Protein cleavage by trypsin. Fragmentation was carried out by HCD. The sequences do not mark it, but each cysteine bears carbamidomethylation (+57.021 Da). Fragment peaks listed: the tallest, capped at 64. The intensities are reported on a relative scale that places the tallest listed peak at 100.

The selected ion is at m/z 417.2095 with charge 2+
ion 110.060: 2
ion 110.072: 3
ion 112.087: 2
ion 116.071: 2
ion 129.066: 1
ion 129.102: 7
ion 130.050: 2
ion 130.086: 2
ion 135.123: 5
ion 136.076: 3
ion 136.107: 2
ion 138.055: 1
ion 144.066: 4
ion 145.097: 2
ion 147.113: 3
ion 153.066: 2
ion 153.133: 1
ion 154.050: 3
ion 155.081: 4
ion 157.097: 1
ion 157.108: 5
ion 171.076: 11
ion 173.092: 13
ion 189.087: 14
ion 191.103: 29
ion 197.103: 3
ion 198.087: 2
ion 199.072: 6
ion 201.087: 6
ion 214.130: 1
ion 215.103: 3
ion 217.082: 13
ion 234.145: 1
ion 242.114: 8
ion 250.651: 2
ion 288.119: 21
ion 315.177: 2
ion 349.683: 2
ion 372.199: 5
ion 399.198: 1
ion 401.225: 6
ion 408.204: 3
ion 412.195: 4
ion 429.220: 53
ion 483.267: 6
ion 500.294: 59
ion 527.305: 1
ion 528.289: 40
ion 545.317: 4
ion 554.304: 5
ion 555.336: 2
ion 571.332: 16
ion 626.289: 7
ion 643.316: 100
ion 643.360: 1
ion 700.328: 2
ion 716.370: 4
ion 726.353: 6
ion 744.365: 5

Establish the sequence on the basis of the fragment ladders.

Converting the precursor at m/z 417.2095 (2+) to neutral mass gives 832.404 Da.

b series, reading in from the N-terminus, initial value a proton (1.007):
b2 214.130: +213.123 = a gap that may be G + R, or N + V (this step gives no order)
b3 315.177: +101.047 = T
b4 372.199: +57.022 = G
b5 429.220: +57.021 = G
b6 528.289: +99.069 = V
b7 643.316: +115.027 = D
b8 744.365: +101.049 = T
MH+ - H2O - last b ion: 71.04 = A

These steps get as far as [213.123 Da]TGGVDTA, leaving the gaps open.

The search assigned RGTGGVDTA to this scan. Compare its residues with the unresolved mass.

RG accounts for the 213.123 gap (calc. 213.123).
Peptide mass: 832.404 Da (calculated).

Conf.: confident, 99%
Identified fragments: 643.316 b7, 500.294 a6, 429.220 b5, 528.289 b6, 191.103 y2, 288.119 y3-H2O, 189.087 internal-DT-CO, 217.082 internal-DT, 173.092 y2-H2O, 626.289 b7-NH3, 129.102 internal-GV-CO, 401.225 a5, 199.072 internal-DT-H2O, 726.353 b8-H2O, 372.199 b4, 744.365 b8, 716.370 a8, 412.195 b5-NH3, 197.103 b2-NH3, 408.204 prec-H2O++, 215.103 internal-VD, 315.177 b3, 112.087 imm(R-NH3), 157.097 internal-GV, 214.130 b2